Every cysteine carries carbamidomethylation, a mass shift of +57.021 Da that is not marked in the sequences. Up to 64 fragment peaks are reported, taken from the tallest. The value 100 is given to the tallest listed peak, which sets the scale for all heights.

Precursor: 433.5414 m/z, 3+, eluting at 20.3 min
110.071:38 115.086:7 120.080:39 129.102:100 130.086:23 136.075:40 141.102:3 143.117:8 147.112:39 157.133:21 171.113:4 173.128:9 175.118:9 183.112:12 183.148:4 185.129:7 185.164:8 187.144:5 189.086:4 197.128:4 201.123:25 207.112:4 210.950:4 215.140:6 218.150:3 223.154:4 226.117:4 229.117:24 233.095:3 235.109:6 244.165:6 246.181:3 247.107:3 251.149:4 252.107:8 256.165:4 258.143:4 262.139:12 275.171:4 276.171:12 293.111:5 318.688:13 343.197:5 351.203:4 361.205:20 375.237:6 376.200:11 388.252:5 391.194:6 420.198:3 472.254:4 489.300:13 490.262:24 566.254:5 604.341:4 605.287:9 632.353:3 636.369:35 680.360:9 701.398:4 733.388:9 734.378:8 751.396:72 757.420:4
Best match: unknown
Neutral mass: 1297.602 Da

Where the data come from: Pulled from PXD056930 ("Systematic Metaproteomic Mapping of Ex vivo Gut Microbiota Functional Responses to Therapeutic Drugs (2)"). Conditions of this sample: organism: human gut metagenome; material: feces (ex vivo cultured gut microbiota). The peptides result from digestion with trypsin. These are HCD spectra acquired on Orbitrap Exploris 480.